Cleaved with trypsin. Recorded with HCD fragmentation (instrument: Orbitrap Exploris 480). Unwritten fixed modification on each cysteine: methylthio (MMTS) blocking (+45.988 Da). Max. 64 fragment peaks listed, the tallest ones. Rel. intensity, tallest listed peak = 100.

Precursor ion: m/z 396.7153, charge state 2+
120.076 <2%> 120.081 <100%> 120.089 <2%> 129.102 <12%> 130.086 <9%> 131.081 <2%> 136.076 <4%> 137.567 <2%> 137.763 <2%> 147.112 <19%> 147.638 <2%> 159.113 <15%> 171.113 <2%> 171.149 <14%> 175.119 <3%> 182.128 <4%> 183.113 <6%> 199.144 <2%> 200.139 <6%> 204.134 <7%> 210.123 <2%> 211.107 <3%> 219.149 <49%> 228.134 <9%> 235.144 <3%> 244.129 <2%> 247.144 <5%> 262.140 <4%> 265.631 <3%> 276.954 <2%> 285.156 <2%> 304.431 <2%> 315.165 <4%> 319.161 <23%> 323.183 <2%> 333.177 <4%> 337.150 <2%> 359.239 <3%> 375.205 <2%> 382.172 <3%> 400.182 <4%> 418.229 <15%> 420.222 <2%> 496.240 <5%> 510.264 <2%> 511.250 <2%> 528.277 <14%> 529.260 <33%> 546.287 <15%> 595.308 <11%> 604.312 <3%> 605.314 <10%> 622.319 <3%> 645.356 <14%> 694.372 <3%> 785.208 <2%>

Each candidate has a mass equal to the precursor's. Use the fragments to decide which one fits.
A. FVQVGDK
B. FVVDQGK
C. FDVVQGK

FVQVGDK, option A. The b and y ion matches total 9 for A, 6 for B and 4 for C.

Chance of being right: 99%
Annotation: 147.112: y1 +K | 262.140: y2 +D | 319.161: y3 +G | 418.229: y4 +V | 546.287: y5 +Q | 645.356: y6 +V | 323.183: y6^2 | 247.144: b2 +FV | 375.205: b3 +Q | 129.102: y1-18 | 130.086: y1-17 | 244.129: y2-18 | 528.277: y5-18 | 529.260: y5-17 | 219.149: a2 | 200.139: internal-VQ-28 | 228.134: internal-VQ | 285.156: internal-QVG | 400.182: internal-QVGD | 120.081: Imm-F